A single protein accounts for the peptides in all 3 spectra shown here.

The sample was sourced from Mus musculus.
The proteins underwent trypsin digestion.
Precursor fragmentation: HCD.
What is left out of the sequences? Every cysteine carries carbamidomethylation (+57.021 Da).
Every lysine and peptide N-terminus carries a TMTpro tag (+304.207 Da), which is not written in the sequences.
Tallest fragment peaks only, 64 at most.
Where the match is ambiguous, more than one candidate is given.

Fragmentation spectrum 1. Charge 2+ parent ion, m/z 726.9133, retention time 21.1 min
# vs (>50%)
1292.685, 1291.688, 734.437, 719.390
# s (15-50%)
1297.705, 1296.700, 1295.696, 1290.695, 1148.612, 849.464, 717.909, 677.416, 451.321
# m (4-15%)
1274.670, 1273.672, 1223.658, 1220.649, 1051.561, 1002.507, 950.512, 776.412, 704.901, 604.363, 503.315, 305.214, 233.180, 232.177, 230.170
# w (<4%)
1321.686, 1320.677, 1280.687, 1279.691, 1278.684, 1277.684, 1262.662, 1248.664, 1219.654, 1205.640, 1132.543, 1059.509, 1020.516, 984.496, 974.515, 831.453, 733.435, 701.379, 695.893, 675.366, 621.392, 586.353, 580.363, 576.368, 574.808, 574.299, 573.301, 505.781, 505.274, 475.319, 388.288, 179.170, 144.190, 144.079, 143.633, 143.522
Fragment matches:
451.321	y1 +K
580.363	y2 +E
677.416	y3 +P
734.437	y4 +G
849.464	y5 +D
950.512	y6 +T
1051.561	y7 +T
503.315	b2 +PT
604.363	b3 +T
719.390	b4 +D
776.412	b5 +G
1002.507	b7 +PE
831.453	y5-H2O
586.353	b3-H2O
701.379	b4-H2O
984.496	b7-H2O
475.319	a2
576.368	a3
974.515	a7
717.909	parent-H2O(2+)
305.214	whole tag
Possible peptides:
1. PTTDGPEK (prob. 0.99)

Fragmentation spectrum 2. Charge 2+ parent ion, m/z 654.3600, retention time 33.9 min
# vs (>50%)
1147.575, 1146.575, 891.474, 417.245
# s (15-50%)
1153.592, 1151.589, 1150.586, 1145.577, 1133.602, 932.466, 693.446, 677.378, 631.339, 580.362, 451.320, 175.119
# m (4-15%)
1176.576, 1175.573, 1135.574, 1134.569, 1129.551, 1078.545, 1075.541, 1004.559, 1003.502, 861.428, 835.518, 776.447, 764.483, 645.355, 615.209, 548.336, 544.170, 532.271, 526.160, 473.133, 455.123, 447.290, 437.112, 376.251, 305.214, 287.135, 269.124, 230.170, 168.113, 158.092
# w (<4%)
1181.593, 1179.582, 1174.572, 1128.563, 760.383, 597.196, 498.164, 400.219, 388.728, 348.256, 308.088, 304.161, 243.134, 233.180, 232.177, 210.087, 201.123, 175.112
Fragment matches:
175.119	y1 +R
304.161	y2 +E
417.245	y3 +L
532.271	y4 +D
631.339	y5 +V
760.383	y6 +E
861.428	y7 +T
932.466	y8 +A
376.251	b1 +A
447.290	b2 +A
548.336	b3 +T
677.378	b4 +E
776.447	b5 +V
891.474	b6 +D
1004.559	b7 +L
1133.602	b8 +E
158.092	y1-NH3
287.135	y2-NH3
400.219	y3-NH3
348.256	a1
645.355	parent-H2O(2+)
305.214	whole tag
Possible peptides:
1. AATEVDLER (prob. 0.99)

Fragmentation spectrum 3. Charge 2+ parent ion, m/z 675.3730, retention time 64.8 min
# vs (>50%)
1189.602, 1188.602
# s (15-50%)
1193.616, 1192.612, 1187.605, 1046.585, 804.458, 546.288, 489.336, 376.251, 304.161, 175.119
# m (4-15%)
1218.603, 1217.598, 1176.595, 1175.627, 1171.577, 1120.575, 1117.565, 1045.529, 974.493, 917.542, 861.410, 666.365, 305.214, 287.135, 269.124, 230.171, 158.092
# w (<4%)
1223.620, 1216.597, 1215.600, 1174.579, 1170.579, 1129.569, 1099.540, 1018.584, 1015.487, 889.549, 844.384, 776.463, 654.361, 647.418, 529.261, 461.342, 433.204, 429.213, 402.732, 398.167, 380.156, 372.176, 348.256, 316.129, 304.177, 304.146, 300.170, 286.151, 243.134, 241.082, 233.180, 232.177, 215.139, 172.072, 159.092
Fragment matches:
175.119	y1 +R
304.161	y2 +E
433.204	y3 +E
546.288	y4 +L
861.410	y6 +WE
974.493	y7 +I
376.251	b1 +A
489.336	b2 +I
804.458	b4 +WE
917.542	b5 +L
1046.585	b6 +E
1175.627	b7 +E
158.092	y1-NH3
286.151	y2-H2O
287.135	y2-NH3
529.261	y4-NH3
844.384	y6-NH3
348.256	a1
461.342	a2
647.418	a3
776.463	a4
889.549	a5
1018.584	a6
666.365	parent-H2O(2+)
215.139	internal-EL-CO
243.134	internal-EL
300.170	internal-IW
316.129	internal-WE
372.176	internal-ELE
429.213	internal-IWE
159.092	imm W
305.214	whole tag
Possible peptides:
1. AIWELEER (prob. 0.99)

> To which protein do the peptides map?
STE20-like serine/threonine-protein kinase (Slk, O54988).

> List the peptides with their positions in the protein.
PTTDGPEK (385-392), AATEVDLER (671-679), AIWELEER (1005-1012).

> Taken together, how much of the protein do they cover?
Coverage = 25/1233 residues = 2%.